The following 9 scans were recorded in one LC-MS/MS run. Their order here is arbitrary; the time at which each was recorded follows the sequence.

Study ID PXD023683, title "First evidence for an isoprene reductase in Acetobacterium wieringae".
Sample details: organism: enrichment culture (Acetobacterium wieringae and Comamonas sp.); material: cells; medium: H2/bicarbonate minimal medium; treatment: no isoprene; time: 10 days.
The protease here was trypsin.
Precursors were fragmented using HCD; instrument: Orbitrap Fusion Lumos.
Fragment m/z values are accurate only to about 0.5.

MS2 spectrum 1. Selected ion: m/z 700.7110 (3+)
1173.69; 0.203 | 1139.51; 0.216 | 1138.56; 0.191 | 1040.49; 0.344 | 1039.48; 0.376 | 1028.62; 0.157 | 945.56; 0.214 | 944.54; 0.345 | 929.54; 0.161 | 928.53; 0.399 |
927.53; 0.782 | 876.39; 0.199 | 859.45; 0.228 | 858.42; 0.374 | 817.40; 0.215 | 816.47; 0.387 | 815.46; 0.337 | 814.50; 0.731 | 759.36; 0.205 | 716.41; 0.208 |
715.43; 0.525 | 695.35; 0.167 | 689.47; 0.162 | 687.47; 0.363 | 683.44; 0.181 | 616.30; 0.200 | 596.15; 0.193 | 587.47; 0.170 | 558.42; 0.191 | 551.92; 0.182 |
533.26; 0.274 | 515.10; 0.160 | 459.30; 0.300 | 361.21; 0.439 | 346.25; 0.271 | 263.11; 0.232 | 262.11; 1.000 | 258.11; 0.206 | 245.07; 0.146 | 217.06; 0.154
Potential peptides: {"KTEQEVVLTQQEEVLAQK": "99%"}
Identified fragments: 927.53 [b8] | 814.50 [b7] | 715.43 [b6] | 928.53 [b8 isotope] | 816.47 [y7] | 687.47 [y6] | 944.54 [y8] | 815.46 [b7 isotope] | 459.30 [y4] | 346.25 [y3] | 817.40 [y7 isotope] | 945.56 [y8 isotope] | 716.41 [b6 isotope] | 258.11 [y2-NH3] | 1173.69 [y10] | 616.30 [b5] | 558.42 [y5] | 587.47 [y10(2+)] | 515.10 [b9(2+)] | 1028.62 [b9]
RT: 30.9 min

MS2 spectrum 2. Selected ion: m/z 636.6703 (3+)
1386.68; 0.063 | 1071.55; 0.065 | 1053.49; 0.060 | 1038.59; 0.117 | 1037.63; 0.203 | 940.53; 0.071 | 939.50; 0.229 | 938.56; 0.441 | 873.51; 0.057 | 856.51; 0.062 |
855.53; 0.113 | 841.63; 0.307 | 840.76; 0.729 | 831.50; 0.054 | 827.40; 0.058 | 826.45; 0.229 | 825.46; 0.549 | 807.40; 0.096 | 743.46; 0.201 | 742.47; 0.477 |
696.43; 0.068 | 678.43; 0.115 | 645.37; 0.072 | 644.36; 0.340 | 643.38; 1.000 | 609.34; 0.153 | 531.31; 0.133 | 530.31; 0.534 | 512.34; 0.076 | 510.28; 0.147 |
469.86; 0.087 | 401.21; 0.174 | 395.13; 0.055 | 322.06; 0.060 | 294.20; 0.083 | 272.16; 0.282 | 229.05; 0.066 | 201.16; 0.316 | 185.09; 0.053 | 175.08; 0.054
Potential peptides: {"DIPPVTDVSELVIEEPR": "99%"}
Identified fragments: 643.38 [y5] | 840.76 [y15(2+)] | 530.31 [y4] | 742.47 [y6] | 644.36 [y5 isotope] | 201.16 [a2] | 272.16 [y2] | 401.21 [y3] | 531.31 [y4 isotope] | 855.53 [y7] | 512.34 [y4-H2O] | 229.05 [b2] | 1071.55 [y9] | 1386.68 [y12] | 856.51 [y7 isotope] | 1053.49 [b10] | 322.06 [y5(2+)] | 831.50 [y15-H2O(2+)] | 175.08 [y1]
RT: 40.2 min

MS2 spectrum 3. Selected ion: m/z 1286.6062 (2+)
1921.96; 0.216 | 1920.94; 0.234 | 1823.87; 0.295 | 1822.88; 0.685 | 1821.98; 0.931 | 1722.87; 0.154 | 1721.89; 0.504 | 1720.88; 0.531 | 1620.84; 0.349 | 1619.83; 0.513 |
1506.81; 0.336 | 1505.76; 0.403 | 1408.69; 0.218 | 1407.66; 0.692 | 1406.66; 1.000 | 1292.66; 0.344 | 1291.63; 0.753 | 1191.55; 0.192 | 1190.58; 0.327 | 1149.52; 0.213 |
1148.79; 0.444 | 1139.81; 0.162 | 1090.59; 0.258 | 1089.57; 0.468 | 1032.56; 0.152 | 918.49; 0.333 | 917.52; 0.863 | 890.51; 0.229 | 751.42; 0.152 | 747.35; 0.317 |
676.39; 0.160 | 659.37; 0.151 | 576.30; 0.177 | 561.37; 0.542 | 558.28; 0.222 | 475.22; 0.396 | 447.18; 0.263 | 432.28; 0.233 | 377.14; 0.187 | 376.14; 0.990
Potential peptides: {"LYPYDVTTNVDTTGDGIADEGSLR": "99%"}
Identified fragments: 1406.66 [y14] | 1821.98 [y18] | 917.52 [y9] | 1291.63 [y13] | 1407.66 [y14 isotope] | 1822.88 [y18 isotope] | 561.37 [y5] | 1720.88 [y17] | 1619.83 [y16] | 1721.89 [y17 isotope] | 1089.57 [y11] | 1148.79 [y22(2+)] | 1505.76 [y15] | 1620.84 [y16 isotope] | 1292.66 [y13 isotope] | 1506.81 [y15 isotope] | 918.49 [y9 isotope] | 1190.58 [y12] | 747.35 [y7] | 1090.59 [y11 isotope] | 1920.94 [y19] | 432.28 [y4] | 1921.96 [y19 isotope] | 1149.52 [b10-NH3] | 1191.55 [y12 isotope] | 1139.81 [y22-H2O(2+)] | 676.39 [y6] | 1032.56 [y10] | 751.42 [b6] | 659.37 [y6-NH3]
RT: 35.1 min

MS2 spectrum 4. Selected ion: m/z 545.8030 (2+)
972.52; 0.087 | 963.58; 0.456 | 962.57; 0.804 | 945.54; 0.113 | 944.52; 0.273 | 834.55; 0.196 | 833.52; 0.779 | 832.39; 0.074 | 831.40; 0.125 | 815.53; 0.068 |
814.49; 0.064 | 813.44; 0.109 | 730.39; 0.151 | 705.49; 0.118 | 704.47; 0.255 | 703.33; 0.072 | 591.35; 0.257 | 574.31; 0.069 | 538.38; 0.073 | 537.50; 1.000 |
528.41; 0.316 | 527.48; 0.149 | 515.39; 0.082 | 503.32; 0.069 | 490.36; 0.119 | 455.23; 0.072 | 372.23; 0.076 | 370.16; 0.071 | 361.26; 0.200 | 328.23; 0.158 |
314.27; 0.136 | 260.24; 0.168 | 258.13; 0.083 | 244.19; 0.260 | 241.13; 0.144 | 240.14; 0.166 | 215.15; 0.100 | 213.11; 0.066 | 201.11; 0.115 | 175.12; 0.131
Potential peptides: {"KEEITETLK": "99%"}
Identified fragments: 962.57 [y8] | 833.52 [y7] | 963.58 [y8 isotope] | 944.52 [b8] | 591.35 [y5] | 704.47 [y6] | 361.26 [y3] | 834.55 [y7 isotope] | 260.24 [y2] | 240.14 [b2-H2O] | 730.39 [b6] | 831.40 [b7] | 490.36 [y4] | 705.49 [y6 isotope] | 813.44 [b7-H2O] | 258.13 [b2] | 832.39 [b7 isotope] | 370.16 [b3-NH3] | 574.31 [y5-NH3] | 815.53 [y7-H2O]
RT: 25.1 min

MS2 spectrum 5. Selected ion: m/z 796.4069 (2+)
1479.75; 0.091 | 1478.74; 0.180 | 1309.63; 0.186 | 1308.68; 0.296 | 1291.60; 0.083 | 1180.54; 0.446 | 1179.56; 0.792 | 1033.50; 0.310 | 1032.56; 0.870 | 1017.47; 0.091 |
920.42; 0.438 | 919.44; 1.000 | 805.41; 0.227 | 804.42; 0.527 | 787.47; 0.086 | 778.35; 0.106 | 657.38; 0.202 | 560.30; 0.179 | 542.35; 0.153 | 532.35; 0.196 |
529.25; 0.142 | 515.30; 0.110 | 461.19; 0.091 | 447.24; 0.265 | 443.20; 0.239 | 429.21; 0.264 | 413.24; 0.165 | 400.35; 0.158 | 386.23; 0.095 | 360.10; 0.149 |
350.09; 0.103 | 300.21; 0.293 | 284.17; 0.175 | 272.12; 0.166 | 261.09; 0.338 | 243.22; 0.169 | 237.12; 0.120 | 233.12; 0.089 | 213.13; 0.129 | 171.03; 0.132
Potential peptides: {"IGLEFIDFQEQPR": "99%"}
Identified fragments: 919.44 [y7] | 1032.56 [y8] | 1179.56 [y9] | 804.42 [y6] | 1180.54 [y9 isotope] | 920.42 [y7 isotope] | 1033.50 [y8 isotope] | 1308.68 [y10] | 805.41 [y6 isotope] | 657.38 [y5] | 532.35 [a5] | 1309.63 [y10 isotope] | 1478.74 [y12] | 560.30 [b5] | 284.17 [b3] | 272.12 [y2] | 413.24 [b4] | 400.35 [y3] | 542.35 [b5-H2O] | 529.25 [y4] | 171.03 [b2] | 1479.75 [y12 isotope] | 787.47 [prec-H2O(2+)] | 1291.60 [y10-NH3]
RT: 39.6 min

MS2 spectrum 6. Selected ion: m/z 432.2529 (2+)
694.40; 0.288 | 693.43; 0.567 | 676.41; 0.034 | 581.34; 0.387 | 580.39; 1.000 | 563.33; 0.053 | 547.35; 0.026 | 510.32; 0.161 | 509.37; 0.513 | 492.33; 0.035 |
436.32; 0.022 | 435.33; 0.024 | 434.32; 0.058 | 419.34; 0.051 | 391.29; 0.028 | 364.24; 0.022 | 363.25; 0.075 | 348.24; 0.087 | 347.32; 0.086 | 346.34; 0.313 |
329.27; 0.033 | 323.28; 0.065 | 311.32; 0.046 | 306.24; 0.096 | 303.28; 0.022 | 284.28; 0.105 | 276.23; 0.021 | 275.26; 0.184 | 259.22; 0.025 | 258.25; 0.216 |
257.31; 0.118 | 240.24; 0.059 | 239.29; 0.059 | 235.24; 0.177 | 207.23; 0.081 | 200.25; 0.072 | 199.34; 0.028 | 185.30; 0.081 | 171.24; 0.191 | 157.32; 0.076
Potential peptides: {"GLIAYAQK": "99%"}
Identified fragments: 580.39 [y5] | 693.43 [y6] | 509.37 [y4] | 581.34 [y5 isotope] | 346.34 [y3] | 694.40 [y6 isotope] | 258.25 [y2-NH3] | 171.24 [b2] | 275.26 [y2] | 510.32 [y4 isotope] | 257.31 [y2-H2O] | 284.28 [b3] | 563.33 [y5-NH3] | 492.33 [y4-NH3] | 676.41 [y6-NH3] | 329.27 [y3-NH3]
RT: 28.6 min

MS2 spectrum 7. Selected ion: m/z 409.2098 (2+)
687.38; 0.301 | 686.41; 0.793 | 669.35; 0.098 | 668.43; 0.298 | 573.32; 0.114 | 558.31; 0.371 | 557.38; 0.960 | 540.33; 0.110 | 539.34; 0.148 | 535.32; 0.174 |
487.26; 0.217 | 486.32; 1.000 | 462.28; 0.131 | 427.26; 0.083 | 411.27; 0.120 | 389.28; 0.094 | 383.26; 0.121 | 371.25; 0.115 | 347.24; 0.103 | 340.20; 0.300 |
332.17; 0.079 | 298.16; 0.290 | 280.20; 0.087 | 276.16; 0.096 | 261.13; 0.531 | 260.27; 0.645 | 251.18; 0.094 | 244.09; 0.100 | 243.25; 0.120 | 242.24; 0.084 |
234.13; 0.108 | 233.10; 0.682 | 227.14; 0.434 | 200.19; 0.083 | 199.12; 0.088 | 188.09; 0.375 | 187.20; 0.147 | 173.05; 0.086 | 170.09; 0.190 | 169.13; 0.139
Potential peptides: {"MEAPELK": "99%"}
Identified fragments: 486.32 [y4] | 557.38 [y5] | 686.41 [y6] | 233.10 [a2] | 260.27 [y2] | 687.38 [y6 isotope] | 668.43 [y6-H2O] | 487.26 [y4 isotope] | 539.34 [y5-H2O] | 243.25 [y2-NH3 or b2-H2O] | 411.27 [b4-H2O] | 371.25 [y3-H2O] | 389.28 [y3] | 242.24 [y2-H2O] | 332.17 [b3]
RT: 27.2 min

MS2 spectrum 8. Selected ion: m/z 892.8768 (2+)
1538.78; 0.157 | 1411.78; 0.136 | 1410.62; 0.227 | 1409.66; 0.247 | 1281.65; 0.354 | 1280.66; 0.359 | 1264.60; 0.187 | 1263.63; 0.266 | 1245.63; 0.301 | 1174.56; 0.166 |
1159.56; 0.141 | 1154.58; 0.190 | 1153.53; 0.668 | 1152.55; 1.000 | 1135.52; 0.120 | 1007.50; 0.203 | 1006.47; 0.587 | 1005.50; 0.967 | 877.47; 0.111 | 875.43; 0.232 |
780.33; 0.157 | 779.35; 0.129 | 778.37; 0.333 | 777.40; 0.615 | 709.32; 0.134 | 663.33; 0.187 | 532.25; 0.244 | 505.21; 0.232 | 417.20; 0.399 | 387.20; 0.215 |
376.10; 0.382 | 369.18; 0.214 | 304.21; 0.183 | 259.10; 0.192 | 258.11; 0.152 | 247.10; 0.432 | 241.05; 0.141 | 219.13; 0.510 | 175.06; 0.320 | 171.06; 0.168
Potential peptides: {"DMEEQFLDNMDIER": "99%"}
Identified fragments: 1152.55 [y9] | 1005.50 [y8] | 1153.53 [y9 isotope] | 777.40 [y6] | 1006.47 [y8 isotope] | 219.13 [a2] | 247.10 [b2] | 417.20 [y3] | 376.10 [b3] | 1280.66 [y10] | 1281.65 [y10 isotope] | 778.37 [y6 isotope] | 175.06 [y1] | 1263.63 [y10-NH3] | 1409.66 [y11] | 532.25 [y4] | 505.21 [b4] | 875.43 [b7-H2O] | 1410.62 [y11 isotope] | 663.33 [y5] | 1264.60 [y10-NH3 isotope] | 304.21 [y2] | 780.33 [b6] | 1538.78 [y12] | 1135.52 [y9-NH3]
RT: 38.7 min

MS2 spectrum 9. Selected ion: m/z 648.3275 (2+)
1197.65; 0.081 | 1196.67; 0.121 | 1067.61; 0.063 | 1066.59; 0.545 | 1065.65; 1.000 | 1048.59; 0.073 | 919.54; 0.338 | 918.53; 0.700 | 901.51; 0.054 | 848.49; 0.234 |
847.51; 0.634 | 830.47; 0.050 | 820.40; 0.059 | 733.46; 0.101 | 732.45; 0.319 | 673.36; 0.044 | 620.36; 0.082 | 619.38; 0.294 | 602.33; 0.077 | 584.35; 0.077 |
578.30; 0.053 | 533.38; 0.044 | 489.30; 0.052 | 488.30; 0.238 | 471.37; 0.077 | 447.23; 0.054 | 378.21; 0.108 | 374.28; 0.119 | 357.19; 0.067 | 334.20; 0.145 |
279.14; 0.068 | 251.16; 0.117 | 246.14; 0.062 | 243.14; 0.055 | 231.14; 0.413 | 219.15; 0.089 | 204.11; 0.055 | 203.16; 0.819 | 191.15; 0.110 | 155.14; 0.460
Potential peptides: {"VMFADLMNQVK": "99%"}
Identified fragments: 1065.65 [y9] | 203.16 [a2] | 918.53 [y8] | 847.51 [y7] | 1066.59 [y9 isotope] | 231.14 [b2] | 919.54 [y8 isotope] | 732.45 [y6] | 619.38 [y5] | 488.30 [y4] | 848.49 [y7 isotope] | 1196.67 [y10] | 374.28 [y3] | 378.21 [b3] | 733.46 [y6 isotope] | 620.36 [y5 isotope] | 1197.65 [y10 isotope] | 602.33 [y5-NH3] | 471.37 [y4-NH3] | 1048.59 [y9-NH3] | 357.19 [y3-NH3] | 246.14 [y2] | 901.51 [y8-NH3] | 489.30 [y4 isotope] | 830.47 [y7-NH3] | 533.38 [y9(2+)]
RT: 38.1 min